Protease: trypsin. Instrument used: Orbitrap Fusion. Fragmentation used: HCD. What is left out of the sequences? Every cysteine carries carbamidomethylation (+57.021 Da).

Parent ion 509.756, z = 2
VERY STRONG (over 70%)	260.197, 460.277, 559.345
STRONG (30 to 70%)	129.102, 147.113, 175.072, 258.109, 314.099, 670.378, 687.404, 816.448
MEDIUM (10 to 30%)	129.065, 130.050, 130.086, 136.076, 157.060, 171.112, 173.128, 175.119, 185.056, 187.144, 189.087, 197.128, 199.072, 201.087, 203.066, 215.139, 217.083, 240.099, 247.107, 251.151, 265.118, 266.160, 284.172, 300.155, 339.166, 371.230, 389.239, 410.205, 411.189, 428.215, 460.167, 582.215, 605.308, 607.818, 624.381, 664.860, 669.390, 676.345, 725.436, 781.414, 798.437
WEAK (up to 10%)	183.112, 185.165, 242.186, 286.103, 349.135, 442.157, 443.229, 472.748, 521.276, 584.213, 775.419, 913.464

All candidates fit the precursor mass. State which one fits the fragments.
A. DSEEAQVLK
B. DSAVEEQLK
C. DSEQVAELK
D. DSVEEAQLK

Candidate C. Matches among the b and y ions: 5 for A, 4 for B, 9 for C and 4 for D.

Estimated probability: 99%
What each peak is: 129.10 [y1-H2O] | 130.09 [y1-NH3] | 147.11 [y1] | 171.11 [int(VA)] | 175.07 [a2] | 185.06 [b2-H2O] | 189.09 [int(SE-CO)] | 199.07 [int(SE-H2O)] | 201.09 [int(AE)] | 203.07 [b2] | 217.08 [int(SE)] | 240.10 [int(EQ-H2O)] | 242.19 [y2-H2O] | 258.11 [int(EQ)] | 260.20 [y2] | 300.16 [int(VAE)] | 314.10 [b3-H2O] | 371.23 [y3-H2O] | 389.24 [y3] | 428.22 [int(EQVA)] | 442.16 [b4-H2O] | 460.17 [b4] | 460.28 [y4] | 559.35 [y5] | 669.39 [y6-H2O] | 670.38 [y6-NH3] | 687.40 [y6] | 798.44 [y7-H2O] | 816.45 [y7]